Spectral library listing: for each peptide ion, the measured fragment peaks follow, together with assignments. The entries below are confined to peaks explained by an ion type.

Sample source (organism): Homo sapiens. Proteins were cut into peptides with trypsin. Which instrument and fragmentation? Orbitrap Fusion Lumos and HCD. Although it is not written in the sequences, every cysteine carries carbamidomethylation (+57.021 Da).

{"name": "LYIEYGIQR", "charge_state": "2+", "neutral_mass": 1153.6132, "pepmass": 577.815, "ions": {"136.076": [57, "imm Y"], "158.093": [4, "y1-NH3+"], "175.119": [45, "y1+"], "249.160": [79, "a2+"], "277.155": [41, "b2+"], "473.285": [18, "y4+"], "636.349": [48, "y5+"], "747.383": [6, "y6-H2O+"], "748.372": [4, "y6-NH3+"], "765.390": [64, "y6+"], "878.474": [100, "y7+"], "1041.533": [18, "y8+"]}}
Posterior probability: 0.98

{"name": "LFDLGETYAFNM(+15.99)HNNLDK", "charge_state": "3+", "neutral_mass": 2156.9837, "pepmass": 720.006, "ions": {"233.165": [100, "a2+"], "261.160": [34, "b2+"], "262.141": [13, "y2+"], "286.141": [14, "int. DLG"], "288.120": [17, "int. GET"], "348.190": [23, "a3+"], "376.187": [76, "b3+"], "603.311": [16, "y5+"], "610.280": [16, "y10++"], "691.815": [17, "y11++"], "740.367": [22, "y6+"], "742.343": [19, "y12++"], "835.371": [31, "b14++"], "835.873": [40, "b14++ isotope"], "887.420": [13, "y7+"], "891.921": [16, "y15++"], "892.418": [26, "y15++ isotope"], "937.446": [19, "y8-CH4SO+"], "949.434": [32, "y16++"], "1001.458": [26, "y8+"], "1084.517": [17, "y9-CH4SO+"], "1148.518": [37, "y9+"], "1155.563": [19, "y10-CH4SO+"], "1219.557": [28, "y10+"], "1318.622": [12, "y11-CH4SO+"], "1382.618": [21, "y11+"], "1483.665": [12, "y12+"]}}
Posterior probability: 0.99

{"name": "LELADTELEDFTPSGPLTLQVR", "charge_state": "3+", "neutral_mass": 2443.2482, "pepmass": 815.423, "ions": {"157.097": [6, "int. PS-CO"], "167.081": [5, "int. PS-H2O"], "175.119": [7, "y1+"], "183.149": [7, "int. PL-CO"], "185.092": [9, "int. PS"], "211.144": [5, "int. PL"], "215.139": [14, "a2+"], "224.104": [7, "int. PSG-H2O"], "242.113": [4, "int. PSG"], "243.134": [23, "b2+"], "300.157": [4, "int. LAD"], "356.219": [7, "b3+"], "402.250": [4, "y3+"], "413.763": [7, "y7++"], "515.333": [7, "y4+"], "534.317": [41, "y10++"], "542.284": [5, "b5+"], "584.844": [5, "y11++"], "616.379": [11, "y5+"], "643.332": [5, "b6+"], "729.474": [6, "y6+"], "754.370": [5, "b7-H2O+"], "772.378": [12, "b7+"], "826.520": [23, "y7+"], "883.541": [27, "y8+"], "885.453": [7, "b8+"], "970.571": [23, "y9+"], "1049.599": [8, "y10-H2O+"], "1067.626": [100, "y10+"], "1129.537": [17, "b10+"], "1168.671": [9, "y11+"], "1359.638": [5, "b12-H2O+"]}}
Posterior probability: 0.99

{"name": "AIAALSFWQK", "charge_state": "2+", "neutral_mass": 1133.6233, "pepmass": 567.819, "ions": {"115.087": [3, "int. AA-CO"], "120.081": [3, "imm F"], "129.103": [4, "y1-H2O+"], "130.087": [3, "y1-NH3+"], "143.082": [3, "int. AA"], "147.113": [5, "y1+"], "157.134": [100, "a2+"], "159.092": [6, "imm W"], "173.129": [1, "int. LS-CO"], "183.113": [1, "int. LS-H2O"], "185.129": [50, "b2+"], "201.124": [2, "int. LS"], "235.108": [1, "int. SF"], "256.166": [37, "b3+"], "258.146": [7, "y2-NH3+"], "272.162": [1, "int. ALS"], "275.172": [10, "y2+"], "299.209": [4, "a4+"], "315.146": [8, "int. WQ"], "327.204": [15, "b4+"], "330.182": [2, "int. LSF-H2O"], "334.155": [3, "int. FW"], "343.199": [2, "int. AALS"], "348.193": [1, "int. LSF"], "404.723": [1, "y6++"], "421.190": [3, "int. SFW"], "444.226": [1, "y3-NH3+"], "461.253": [20, "y3+"], "534.272": [2, "int. LSFW"], "549.248": [2, "int. SFWQ"], "608.321": [12, "y4+"], "678.331": [2, "y5-NH3+"], "695.353": [40, "y5+"], "790.425": [1, "y6-H2O+"], "808.437": [35, "y6+"], "861.465": [1, "y7-H2O+"], "879.474": [34, "y7+"], "932.502": [2, "y8-H2O+"], "933.494": [3, "y8-NH3+"], "950.511": [89, "y8+"]}}
Posterior probability: 0.99

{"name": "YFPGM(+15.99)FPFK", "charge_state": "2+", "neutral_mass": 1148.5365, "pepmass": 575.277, "ions": {"120.081": [72, "imm F"], "129.102": [21, "y1-H2O+"], "130.086": [8, "y1-NH3+"], "136.076": [82, "imm Y"], "147.113": [17, "y1+"], "283.144": [100, "a2+"], "294.180": [5, "y2+"], "302.118": [7, "int. PGM(+15.99)"], "311.139": [19, "b2+"], "388.210": [18, "y7-CH4SO++"], "391.234": [18, "y3+"], "420.210": [76, "y7++"], "449.188": [8, "int. FPGM(+15.99)"], "538.297": [8, "y4+"], "685.341": [6, "y5+"], "742.363": [15, "y6+"], "775.413": [45, "y7-CH4SO+"], "839.413": [79, "y7+"]}}
Posterior probability: 0.99